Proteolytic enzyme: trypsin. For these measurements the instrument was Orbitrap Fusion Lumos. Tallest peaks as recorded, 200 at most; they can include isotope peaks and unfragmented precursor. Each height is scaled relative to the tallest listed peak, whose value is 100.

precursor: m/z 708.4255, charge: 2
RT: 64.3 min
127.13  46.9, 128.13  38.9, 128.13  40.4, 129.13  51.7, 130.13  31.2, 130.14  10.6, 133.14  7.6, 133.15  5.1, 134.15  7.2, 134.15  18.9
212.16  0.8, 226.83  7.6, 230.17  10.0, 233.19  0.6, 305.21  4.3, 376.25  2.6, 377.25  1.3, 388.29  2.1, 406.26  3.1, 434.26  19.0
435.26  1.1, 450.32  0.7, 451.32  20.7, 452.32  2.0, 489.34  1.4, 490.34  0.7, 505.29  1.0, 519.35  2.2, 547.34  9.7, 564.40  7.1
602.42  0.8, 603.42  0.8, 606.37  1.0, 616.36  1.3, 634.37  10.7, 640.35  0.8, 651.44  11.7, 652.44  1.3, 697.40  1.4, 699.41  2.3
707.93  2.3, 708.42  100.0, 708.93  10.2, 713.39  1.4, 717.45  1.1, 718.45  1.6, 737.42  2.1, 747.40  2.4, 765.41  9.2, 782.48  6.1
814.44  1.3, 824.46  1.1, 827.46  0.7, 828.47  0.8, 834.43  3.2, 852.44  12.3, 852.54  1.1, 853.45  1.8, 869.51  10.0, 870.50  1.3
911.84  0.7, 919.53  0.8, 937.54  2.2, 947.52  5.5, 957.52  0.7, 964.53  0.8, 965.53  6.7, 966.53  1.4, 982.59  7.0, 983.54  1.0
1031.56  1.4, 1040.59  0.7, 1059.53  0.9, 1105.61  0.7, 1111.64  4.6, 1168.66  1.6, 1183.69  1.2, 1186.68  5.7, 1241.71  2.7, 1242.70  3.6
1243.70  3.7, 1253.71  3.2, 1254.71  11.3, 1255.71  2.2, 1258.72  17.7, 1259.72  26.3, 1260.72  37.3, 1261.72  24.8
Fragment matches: 127.13 (tag reporter) | 128.13 (tag reporter) | 128.13 (tag reporter) | 129.13 (tag reporter) | 130.13 (tag reporter) | 130.14 (tag reporter) | 133.14 (tag reporter) | 133.15 (tag reporter) | 134.15 (tag reporter) | 134.15 (tag reporter) | 305.21 (tag ion) | 406.26 (a1) | 434.26 (b1) | 435.26 (b1 13C) | 451.32 (y1) | 452.32 (y1 13C) | 519.35 (a2) | 547.34 (b2) | 564.40 (y2) | 606.37 (a3) | 616.36 (b3-H2O) | 634.37 (b3) | 651.44 (y3) | 652.44 (y3 13C) | 699.41 (prec-H2O^2) | 708.42 (prec^2) | 708.93 (prec^2 13C) | 737.42 (a4) | 747.40 (b4-H2O) | 765.41 (b4) | 782.48 (y4) | 824.46 (a5) | 834.43 (b5-H2O) | 852.44 (b5) | 853.45 (b5 13C) | 869.51 (y5) | 870.50 (y5 13C) | 937.54 (a6) | 947.52 (b6-H2O) | 965.53 (b6) | 966.53 (b6 13C) | 982.59 (y6)
Top candidate: [+304.2071]-EISMSIK[+304.2071], 99%
Modifications: a TMTpro tag on the N-terminus and a TMTpro tag on K7; Precursor mass error: +1.0 ppm; Bonds covered: 6 of 6; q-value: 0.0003